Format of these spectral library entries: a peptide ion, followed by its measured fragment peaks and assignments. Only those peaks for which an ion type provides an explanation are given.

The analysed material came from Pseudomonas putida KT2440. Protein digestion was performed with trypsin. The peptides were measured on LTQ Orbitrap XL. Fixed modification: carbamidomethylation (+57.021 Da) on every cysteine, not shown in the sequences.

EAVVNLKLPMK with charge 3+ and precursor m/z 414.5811
• 86.0969 : 100% <Imm-L/I>
• 102.0550 : 16% <a1>
• 129.1022 : 36% <y1-H2O>
• 130.0863 : 10% <y1-NH3>
• 147.1125 : 23% <y1>
• 173.0912 : 15% <a2>
• 183.0760 : 9% <b2-H2O>
• 214.1176 : 9% <internal-VN>
• 375.2066 : 16% <y3>
• 422.2583 : 17% <y7^2>
• 471.7922 : 28% <y8^2>
• 488.2898 : 3% <y4>
• 616.3876 : 10% <y5>
• 843.5010 : 6% <y7>
Confidence: very strong, 99%

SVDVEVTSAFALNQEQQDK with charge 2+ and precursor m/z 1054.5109
• 187.1078 : 19% <b2>
• 302.1351 : 58% <b3>
• 512.2338 : 9% <b5-H2O>
• 530.2438 : 49% <b5>
• 889.3995 : 51% <y7>
• 1002.4803 : 37% <y8>
• 1073.5159 : 53% <y9>
• 1220.5930 : 88% <y10>
• 1291.6113 : 19% <y11>
• 1378.6514 : 47% <y12>
• 1479.7067 : 100% <y13>
• 1578.7849 : 21% <y14>
Confidence: very strong, 99%